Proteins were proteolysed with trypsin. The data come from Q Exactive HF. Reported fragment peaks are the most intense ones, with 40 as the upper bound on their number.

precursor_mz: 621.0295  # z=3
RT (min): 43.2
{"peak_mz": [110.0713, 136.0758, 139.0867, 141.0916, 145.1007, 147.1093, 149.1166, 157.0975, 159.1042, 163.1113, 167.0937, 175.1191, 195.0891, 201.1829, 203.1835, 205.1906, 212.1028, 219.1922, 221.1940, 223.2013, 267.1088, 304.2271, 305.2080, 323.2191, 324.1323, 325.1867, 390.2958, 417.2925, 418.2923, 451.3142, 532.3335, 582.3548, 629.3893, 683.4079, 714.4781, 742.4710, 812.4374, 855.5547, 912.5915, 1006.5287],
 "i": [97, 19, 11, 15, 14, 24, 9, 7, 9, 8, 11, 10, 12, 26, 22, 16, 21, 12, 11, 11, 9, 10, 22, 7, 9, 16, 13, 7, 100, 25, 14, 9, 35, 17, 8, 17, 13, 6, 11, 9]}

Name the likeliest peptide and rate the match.
(itraq8)-LPNLLGHETMK(itraq8)
Reliability: 99%

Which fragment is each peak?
{"451.3142": "y1", "582.3548": "y2", "683.4079": "y3", "812.4374": "y4", "1006.5287": "y6", "418.2923": "b1", "629.3893": "b3", "742.4710": "b4", "855.5547": "b5", "912.5915": "b6", "390.2958": "a1", "714.4781": "a4", "212.1028": "int PN", "267.1088": "int HE", "325.1867": "int PNL", "110.0713": "immonium H", "305.2080": "intact tag"}

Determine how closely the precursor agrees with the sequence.
The calculated value is m/z 621.0324, and the resulting error is -4.6 ppm.

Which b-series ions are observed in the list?
b1, b3, b4, b5 and b6.

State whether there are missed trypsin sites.
None present.

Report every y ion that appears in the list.
y1, y2, y3, y4 and y6.